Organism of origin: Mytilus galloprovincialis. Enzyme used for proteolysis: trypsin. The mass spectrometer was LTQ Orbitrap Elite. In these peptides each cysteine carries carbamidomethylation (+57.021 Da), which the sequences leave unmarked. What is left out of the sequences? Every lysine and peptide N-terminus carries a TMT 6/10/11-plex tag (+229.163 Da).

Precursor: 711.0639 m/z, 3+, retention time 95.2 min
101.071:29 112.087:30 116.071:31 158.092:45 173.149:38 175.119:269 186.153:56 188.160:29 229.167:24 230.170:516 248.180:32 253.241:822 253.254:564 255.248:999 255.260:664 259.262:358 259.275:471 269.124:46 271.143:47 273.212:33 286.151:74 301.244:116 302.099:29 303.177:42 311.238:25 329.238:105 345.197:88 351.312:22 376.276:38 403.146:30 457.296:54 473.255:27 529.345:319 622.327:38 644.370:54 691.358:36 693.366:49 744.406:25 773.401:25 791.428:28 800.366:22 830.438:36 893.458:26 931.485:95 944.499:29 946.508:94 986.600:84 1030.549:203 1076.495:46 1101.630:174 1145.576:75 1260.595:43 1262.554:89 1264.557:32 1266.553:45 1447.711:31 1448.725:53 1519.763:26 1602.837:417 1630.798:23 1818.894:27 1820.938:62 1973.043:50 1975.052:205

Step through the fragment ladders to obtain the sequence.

The precursor ion (m/z 711.0639, charge 3+) has a neutral mass of 2130.170 Da.

y ladder, read from the C-terminal end, beginning with water plus a proton (19.018):
y1 175.119: +156.101 = R
y2 303.177: +128.058 = Q
y4 529.345: +226.168 = perhaps L/I + L/I
y5 644.370: +115.025 = D
y ion 830.438: +186.068 = possibly W, or A + D, or E + G (order not shown)
y ion 931.485: +101.047 = T
y ion 1030.549: +99.064 = V
y ion 1145.576: +115.027 = D
y ion 1260.595: +115.019 = D
Intact peptide (MH+) less the final y ion: 870.58 = residues left unassigned

b series from the N-terminal end, starting value H+ (1.007):
b1 329.238: +328.231 = V with the terminal +229.16
b2 457.296: +128.058 = Q
b ion 986.600: +529.304 = residues left unassigned
b ion 1101.630: +115.030 = D
b ion 1602.837: +501.207 = residues left unassigned

Joining the ladders at b 457.296 and y 1260.595: 414.29 = possibly G + K(+229.16) (order not shown)

Reading, N- to C-terminus: VQ{414.29}DDVT{186.068}D{226.168}QR (unresolved stretches are given as masses).

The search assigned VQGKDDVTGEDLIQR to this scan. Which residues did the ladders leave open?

GK(+229.16) weighs 414.279, for the gap of 414.29.
GE weighs 186.064, for the gap of 186.068.
LI weighs 226.168, for the gap of 226.168.
Calculated mass 2130.169 Da; observed 2130.170 Da.

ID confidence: confident, 99%
Ion assignments: 101.071 immonium Q, 112.087 immonium R-NH3, 158.092 y1-NH3, 175.119 y1, 230.170 intact tag, 286.151 y2-NH3, 301.244 a1, 302.099 internal GED, 303.177 y2, 329.238 b1, 403.146 internal TGED, 457.296 b2, 529.345 y4, 644.370 y5, 744.406 b10 2+, 830.438 y7, 893.458 y14-NH3 2+, 931.485 y8, 986.600 b5, 1030.549 y9, 1101.630 b6, 1145.576 y10, 1260.595 y11, 1602.837 b11